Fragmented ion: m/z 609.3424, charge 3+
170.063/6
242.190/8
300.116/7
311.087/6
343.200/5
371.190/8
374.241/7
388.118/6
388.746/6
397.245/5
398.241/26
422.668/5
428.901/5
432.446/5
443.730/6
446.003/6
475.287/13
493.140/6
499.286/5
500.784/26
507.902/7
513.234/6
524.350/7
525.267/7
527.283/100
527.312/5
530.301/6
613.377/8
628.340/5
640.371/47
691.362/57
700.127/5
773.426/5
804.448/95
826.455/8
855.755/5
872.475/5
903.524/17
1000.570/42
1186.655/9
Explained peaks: 527.283 b4, 804.448 y7, 691.362 y6, 640.371 b5, 1000.570 y9, 500.784 y9²⁺, 398.241 b3, 903.524 y8, 475.287 y4, 1186.655 y10, 826.455 b6, 371.190 internal IQE, 242.190 a2, 374.241 y3, 397.245 internal PVLS, 499.286 a4
Best match: [+57.0215]-VIQEIWPVLSETLNK - leaning, 75%; else none of these - doubtful, 25%
Observed mass: 1825.005 Da

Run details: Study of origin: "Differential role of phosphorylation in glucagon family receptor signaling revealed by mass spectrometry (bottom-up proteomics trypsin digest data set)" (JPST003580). Sample species: Homo sapiens. Experimental condition: strain: FreeStyle 293-F; material: cells; treatment: vehicle (DMSO); time: 10 min. Peptides were produced with trypsin as the protease.